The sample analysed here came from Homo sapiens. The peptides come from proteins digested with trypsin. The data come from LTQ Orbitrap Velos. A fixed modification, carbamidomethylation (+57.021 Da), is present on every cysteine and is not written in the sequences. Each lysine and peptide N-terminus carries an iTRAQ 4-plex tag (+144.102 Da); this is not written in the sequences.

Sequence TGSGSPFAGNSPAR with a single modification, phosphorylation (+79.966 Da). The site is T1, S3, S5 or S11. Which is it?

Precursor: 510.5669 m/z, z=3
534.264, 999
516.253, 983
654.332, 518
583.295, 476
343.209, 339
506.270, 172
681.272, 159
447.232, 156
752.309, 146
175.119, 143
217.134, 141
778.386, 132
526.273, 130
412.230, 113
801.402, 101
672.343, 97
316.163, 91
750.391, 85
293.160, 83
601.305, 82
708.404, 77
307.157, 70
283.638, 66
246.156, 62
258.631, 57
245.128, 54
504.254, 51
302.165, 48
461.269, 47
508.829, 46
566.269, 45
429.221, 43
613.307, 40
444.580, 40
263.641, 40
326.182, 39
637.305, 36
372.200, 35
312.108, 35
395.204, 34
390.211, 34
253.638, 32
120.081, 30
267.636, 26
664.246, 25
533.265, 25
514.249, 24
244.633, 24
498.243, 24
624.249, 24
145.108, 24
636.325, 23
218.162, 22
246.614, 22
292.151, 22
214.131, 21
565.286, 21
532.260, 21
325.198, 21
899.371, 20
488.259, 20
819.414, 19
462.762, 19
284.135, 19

S11 accounts for b5 at 534.264, y6 at 681.272 and y7 at 752.309, which S5 cannot do. It is S11, and not S3, that fits b4 at 447.232, b5 at 534.264 and y6 at 681.272. b4 at 447.232, b5 at 534.264 and y6 at 681.272 will fit S11 but will not fit T1. Answer: S11 (TGSGSPFAGNS[Phospho]PAR).

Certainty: 0.99
Peak identities: y1 175.12 | y3 343.21 | y5 624.25 | y6 681.27 | y7 752.31 | y8 899.37 | b1 246.16 | b3 390.21 | b4 447.23 | b5 534.26 | b7 778.39 | y3-18 325.20 | y3-17 326.18 | y4-98 412.23 | y5-98 526.27 | y5-98^2 263.64 | y6-98 583.30 | y6-17 664.25 | y6-98^2 292.15 | y7-98 654.33 | y8-98 801.40 | b3-18 372.20 | b4-18 429.22 | b5-18 516.25 | b6-18 613.31 | a1 218.16 | a5 506.27 | a7 750.39 | internal PF-28 217.13 | internal PF 245.13 | internal PFA 316.16 | imm(F) 120.08 | cleaved tag 145.11